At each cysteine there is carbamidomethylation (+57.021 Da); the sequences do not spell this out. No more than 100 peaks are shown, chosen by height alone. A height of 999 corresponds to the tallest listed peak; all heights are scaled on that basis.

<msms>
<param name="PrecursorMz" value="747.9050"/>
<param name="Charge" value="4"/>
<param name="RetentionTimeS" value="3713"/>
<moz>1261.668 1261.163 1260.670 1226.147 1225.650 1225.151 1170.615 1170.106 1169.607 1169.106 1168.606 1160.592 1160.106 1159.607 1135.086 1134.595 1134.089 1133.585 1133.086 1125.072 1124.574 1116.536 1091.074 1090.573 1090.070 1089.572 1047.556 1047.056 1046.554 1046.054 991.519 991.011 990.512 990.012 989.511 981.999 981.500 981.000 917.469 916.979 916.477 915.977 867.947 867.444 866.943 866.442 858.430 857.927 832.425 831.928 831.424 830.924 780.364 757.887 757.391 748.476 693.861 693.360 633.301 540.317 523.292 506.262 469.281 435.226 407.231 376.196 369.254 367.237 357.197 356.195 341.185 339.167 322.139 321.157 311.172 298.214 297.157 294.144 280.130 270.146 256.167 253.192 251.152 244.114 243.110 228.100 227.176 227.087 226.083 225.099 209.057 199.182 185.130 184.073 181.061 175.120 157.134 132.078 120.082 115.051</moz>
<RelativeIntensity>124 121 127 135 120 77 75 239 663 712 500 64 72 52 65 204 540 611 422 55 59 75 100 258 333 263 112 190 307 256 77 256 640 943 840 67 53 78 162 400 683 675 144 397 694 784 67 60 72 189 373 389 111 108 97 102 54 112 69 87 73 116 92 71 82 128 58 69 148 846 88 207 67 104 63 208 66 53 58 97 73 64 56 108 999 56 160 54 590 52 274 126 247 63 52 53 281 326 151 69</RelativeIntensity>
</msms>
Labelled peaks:
120.082	immonium F
157.134	internal LA-CO
175.120	y(1)
185.130	internal LA
199.182	internal LL-CO
225.099	b(2)-H2O
226.083	b(2)-NH3
227.087	b(2)-NH3 M+1
227.176	internal LL
243.110	b(2)
244.114	b(2) M+1
256.167	internal AIA
298.214	internal LLA
339.167	b(3)-NH3
356.195	b(3)
357.197	b(3) M+1
369.254	internal LAIA
376.196	y(3)
435.226	internal SSLF
469.281	b(4)
523.292	b(5)-NH3
540.317	b(5)
633.301	y(5)
693.360	y(11)²⁺
693.861	y(11)²⁺ M+1
757.391	y(12)²⁺
757.887	y(12)²⁺ M+1
780.364	y(6)
830.924	y(13)²⁺
831.424	y(13)²⁺ M+1
831.928	y(13)²⁺ M+2
832.425	y(13)²⁺ M+3
857.927	y(14)-NH3²⁺
858.430	y(14)-NH3²⁺ M+1
866.442	y(14)²⁺
866.943	y(14)²⁺ M+1
867.444	y(14)²⁺ M+2
867.947	y(14)²⁺ M+3
915.977	y(15)²⁺
916.477	y(15)²⁺ M+1
916.979	y(15)²⁺ M+2
981.000	y(16)-NH3²⁺
981.500	y(16)-NH3²⁺ M+1
981.999	y(16)-NH3²⁺ M+2
989.511	y(16)²⁺
990.012	y(16)²⁺ M+1
990.512	y(16)²⁺ M+2
991.011	y(16)²⁺ M+3
1046.054	y(17)²⁺
1046.554	y(17)²⁺ M+1
1047.056	y(17)²⁺ M+2
1047.556	y(17)²⁺ M+3
1089.572	y(18)²⁺
1090.070	y(18)²⁺ M+1
1090.573	y(18)²⁺ M+2
1091.074	y(18)²⁺ M+3
1124.574	y(19)-NH3²⁺
1125.072	y(19)-NH3²⁺ M+1
1133.086	y(19)²⁺
1133.585	y(19)²⁺ M+1
1134.089	y(19)²⁺ M+2
1134.595	y(19)²⁺ M+3
1159.607	y(20)-H2O²⁺
1160.106	y(20)-H2O²⁺ M+1
1168.606	y(20)²⁺
1169.106	y(20)²⁺ M+1
1169.607	y(20)²⁺ M+2
1170.106	y(20)²⁺ M+3
1225.151	y(21)²⁺
1225.650	y(21)²⁺ M+1
1226.147	y(21)²⁺ M+2
1260.670	y(22)²⁺
1261.163	y(22)²⁺ M+1
1261.668	y(22)²⁺ M+2
Plausible peptides:
- NQLLAIASSLFVAFQLRAQHFQENSR, confident, 99%
Mods: none; Monoisotopic mass: 2987.5730 Da; Precursor error: +6.0 ppm; Intensity explained: 89%; Source protein: Propionyl-CoA carboxylase alpha chain, mitochondrial (PCCA, P05165); Taxon: Homo sapiens; Order not fixed by the main ion series: N1-Q2, L16-H20, Q22-E23, N24-S25

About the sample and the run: Species: Homo sapiens. Digestion: trypsin. Fragmentation = HCD.